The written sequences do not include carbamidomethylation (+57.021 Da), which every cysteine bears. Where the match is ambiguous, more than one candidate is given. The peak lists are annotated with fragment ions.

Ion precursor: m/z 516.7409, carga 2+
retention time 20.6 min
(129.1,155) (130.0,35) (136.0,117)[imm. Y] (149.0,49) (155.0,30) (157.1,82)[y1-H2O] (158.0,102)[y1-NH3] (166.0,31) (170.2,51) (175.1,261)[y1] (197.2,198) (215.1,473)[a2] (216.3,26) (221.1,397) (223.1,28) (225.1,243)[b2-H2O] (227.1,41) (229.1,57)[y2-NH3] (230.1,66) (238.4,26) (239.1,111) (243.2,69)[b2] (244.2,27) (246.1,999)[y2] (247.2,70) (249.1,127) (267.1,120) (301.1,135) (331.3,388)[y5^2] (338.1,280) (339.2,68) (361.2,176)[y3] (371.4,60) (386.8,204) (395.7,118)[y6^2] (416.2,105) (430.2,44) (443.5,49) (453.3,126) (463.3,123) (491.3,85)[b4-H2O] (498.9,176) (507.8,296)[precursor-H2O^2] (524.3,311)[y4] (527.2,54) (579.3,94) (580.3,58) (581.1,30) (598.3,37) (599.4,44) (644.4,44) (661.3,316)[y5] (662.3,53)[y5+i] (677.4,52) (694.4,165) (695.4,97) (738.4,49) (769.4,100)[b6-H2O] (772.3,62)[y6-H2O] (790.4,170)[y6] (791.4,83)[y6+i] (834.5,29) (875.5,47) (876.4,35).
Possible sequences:
* EIEHYDAR: very high
Modified residues: none; Error: +0.0 ppm; Cleavages seen: 6 of 7; Precursor neutral mass: 1031.467 Da; Order not fixed by the main ion series: E1-I2

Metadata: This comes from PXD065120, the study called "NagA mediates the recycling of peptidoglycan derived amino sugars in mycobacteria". Taxonomy: Mycolicibacterium smegmatis. The sample: material: whole cells; medium: Middlebrook 7H9; time: mid-exponential phase (OD600 0.8); genotype: wild type. Digestion enzyme: trypsin. What were the spectra measured on? Orbitrap Fusion. Fragment masses are of low resolution, good to about 0.5 m/z.